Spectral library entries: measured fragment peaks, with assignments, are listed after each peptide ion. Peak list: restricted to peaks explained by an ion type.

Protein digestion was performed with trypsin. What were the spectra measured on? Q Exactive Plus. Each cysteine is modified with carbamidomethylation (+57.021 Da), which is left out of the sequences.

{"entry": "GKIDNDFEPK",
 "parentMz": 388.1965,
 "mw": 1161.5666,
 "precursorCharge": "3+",
 "peak_mz": [84.045, 84.081, 86.097, 87.056, 88.040, 102.055, 120.081, 129.102, 130.086, 147.113, 169.097, 186.123, 226.155, 229.119, 230.076, 244.166, 260.641, 281.197, 299.206, 355.198, 414.234, 458.184, 511.251, 520.277, 528.276, 626.279, 635.303, 643.301],
 "height": [82, 289, 1000, 82, 179, 168, 688, 624, 102, 208, 30, 261, 98, 49, 30, 752, 34, 45, 76, 615, 102, 38, 47, 184, 58, 91, 47, 73],
 "ann": ["imm(E-18)", "imm(K-17)", "imm(L/I)", "imm(N)", "imm(D)", "imm(E)", "imm(F)", "y1-18", "y1-17", "y1", "b2-17", "b2", "y2-18", "int. ID", "int. DN", "y2", "y4(2+)", "b3-18", "b3", "y3-18", "b4", "int. IDND", "b5-17", "y4", "b5", "b6-17", "y5", "b6"]}
Assignment confidence: 0.99